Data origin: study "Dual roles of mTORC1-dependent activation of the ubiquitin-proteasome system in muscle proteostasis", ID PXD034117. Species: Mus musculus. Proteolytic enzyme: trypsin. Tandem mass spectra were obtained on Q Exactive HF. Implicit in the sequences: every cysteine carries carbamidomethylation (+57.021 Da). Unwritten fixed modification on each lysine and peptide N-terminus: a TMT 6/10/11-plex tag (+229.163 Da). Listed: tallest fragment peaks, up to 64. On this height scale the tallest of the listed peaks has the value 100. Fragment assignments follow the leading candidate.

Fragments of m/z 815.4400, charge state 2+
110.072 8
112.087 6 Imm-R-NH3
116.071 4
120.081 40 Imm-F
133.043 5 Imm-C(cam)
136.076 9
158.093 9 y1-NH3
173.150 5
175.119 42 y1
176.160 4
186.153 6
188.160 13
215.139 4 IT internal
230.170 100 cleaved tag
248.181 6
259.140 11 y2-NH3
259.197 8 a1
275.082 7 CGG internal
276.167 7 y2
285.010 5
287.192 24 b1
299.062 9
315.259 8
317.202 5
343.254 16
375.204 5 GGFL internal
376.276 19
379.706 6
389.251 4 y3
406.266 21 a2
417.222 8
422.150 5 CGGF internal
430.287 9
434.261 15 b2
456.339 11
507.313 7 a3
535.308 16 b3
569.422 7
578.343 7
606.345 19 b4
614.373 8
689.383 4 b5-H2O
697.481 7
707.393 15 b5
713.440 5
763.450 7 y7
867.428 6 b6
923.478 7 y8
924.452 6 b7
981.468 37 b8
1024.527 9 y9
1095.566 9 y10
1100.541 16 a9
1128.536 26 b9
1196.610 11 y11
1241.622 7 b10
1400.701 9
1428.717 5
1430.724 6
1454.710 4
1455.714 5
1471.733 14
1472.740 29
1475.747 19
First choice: GFTATCGGFLITR
Certainty: very high, 99%
Alternatives: none found
Mods: only the fixed ones
Chemical formula: C70[13C]4H117N18[15N]O20S
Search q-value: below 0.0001
Protein: Mast cell protease 4 (Mcpt4, P21812)
Organism: Mus musculus
Observed mass: 1628.865 Da
Stretches of unproven order: none